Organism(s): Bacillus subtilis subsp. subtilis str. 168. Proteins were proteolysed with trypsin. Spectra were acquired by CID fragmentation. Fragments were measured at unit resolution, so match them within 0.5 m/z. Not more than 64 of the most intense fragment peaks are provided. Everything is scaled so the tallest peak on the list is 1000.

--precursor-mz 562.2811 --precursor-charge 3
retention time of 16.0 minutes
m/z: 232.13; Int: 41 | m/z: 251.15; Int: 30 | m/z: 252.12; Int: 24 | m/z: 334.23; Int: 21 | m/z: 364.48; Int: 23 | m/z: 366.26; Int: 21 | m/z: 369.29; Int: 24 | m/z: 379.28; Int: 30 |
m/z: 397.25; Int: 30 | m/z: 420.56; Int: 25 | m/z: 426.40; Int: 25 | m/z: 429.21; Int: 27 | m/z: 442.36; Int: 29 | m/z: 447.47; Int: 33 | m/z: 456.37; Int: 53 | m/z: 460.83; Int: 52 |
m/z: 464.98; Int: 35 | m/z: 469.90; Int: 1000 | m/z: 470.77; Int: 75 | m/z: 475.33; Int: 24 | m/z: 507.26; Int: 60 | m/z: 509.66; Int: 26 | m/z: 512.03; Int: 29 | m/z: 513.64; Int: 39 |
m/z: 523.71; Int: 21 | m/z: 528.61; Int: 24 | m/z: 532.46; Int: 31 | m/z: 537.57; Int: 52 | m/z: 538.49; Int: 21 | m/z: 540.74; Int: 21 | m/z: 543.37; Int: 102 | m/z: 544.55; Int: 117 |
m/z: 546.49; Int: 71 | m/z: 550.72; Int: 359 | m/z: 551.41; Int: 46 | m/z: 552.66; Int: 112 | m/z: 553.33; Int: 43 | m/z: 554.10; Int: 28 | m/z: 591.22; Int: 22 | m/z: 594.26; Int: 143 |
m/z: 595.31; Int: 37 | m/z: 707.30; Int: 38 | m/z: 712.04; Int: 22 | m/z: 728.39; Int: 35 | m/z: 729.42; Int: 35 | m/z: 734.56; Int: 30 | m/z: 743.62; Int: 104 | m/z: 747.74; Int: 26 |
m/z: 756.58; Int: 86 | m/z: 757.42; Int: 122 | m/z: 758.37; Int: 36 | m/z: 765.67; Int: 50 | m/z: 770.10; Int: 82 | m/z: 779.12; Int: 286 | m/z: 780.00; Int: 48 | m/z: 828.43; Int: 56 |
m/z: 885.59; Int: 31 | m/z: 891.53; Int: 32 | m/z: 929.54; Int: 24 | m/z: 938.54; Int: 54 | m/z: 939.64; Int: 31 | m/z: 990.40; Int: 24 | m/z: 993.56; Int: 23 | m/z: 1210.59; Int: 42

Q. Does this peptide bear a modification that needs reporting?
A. No, none to report.

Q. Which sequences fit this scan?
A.
#1 KAFKPSPTAYSYTSH 99%

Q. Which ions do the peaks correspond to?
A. {"779.12": "y14 2+", "594.26": "y5", "757.42": "y6", "743.62": "y13 2+", "756.58": "b7 or b14-H2O 2+", "770.10": "y14-H2O 2+", "546.49": "b10 2+", "507.26": "y4", "828.43": "y7", "1210.59": "y11", "595.31": "y5 iso1", "758.37": "y6 iso1", "929.54": "y8", "475.33": "b4"}

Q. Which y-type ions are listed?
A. y4, y5, y6, y7, y8, y11, y13 and y14.

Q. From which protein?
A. Aminopyrimidine aminohydrolase (tenA, P25052), residues 101 to 115.